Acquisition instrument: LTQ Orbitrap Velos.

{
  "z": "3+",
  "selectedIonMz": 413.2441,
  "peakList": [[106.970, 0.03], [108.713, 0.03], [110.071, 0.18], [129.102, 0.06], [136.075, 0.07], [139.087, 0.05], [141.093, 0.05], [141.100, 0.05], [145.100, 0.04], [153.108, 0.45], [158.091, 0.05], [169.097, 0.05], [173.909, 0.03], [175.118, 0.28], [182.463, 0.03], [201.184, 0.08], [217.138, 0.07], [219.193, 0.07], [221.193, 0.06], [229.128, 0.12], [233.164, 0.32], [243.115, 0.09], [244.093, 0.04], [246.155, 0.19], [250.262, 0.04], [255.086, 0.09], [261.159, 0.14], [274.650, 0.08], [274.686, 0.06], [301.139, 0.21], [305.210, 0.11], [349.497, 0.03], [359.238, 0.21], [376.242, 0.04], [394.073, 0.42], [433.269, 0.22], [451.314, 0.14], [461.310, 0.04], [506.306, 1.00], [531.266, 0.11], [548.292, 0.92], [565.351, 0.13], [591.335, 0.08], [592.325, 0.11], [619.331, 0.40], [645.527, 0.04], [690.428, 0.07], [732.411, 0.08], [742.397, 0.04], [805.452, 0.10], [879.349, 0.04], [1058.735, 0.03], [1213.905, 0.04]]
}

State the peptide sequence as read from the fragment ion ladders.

The neutral mass is 1236.710 Da for the 3+ precursor at m/z 413.2441.

Reading the y ions from the C-terminus, with water plus a proton (19.018) as the start:
y1 175.118: +156.100 = R
y2 246.155: +71.037 = A
y3 359.238: +113.083 = L/I
y4 506.306: +147.068 = F
y6 690.428: +184.122 = perhaps A + L/I (order unknown)
y7 805.452: +115.024 = D
Taking the last y ion from MH+ leaves 432.27 = Q with the terminal +304.21

b-ion ladder, read starting at the N-terminus, from a single proton (1.007):
b1 433.269: +432.262 = Q with the terminal +304.21
b2 548.292: +115.023 = D
b3 619.331: +71.039 = A
b4 732.411: +113.080 = L/I

With a calculated mass of 1236.713 Da, [iTRAQ8plex]-QDAIFIAR is the matched peptide. The ladders do not distinguish L from I.

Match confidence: 0.99
Fragment assignments: 175.118 y1+; 246.155 y2+; 359.238 y3+; 506.306 y4+; 690.428 y6+; 805.452 y7+; 433.269 b1+; 548.292 b2+; 619.331 b3+; 732.411 b4+; 158.091 y1-NH3+; 229.128 y2-NH3+; 531.266 b2-NH3+; 591.335 a3+; 233.164 int IF-CO; 261.159 int IF; 305.210 cleaved tag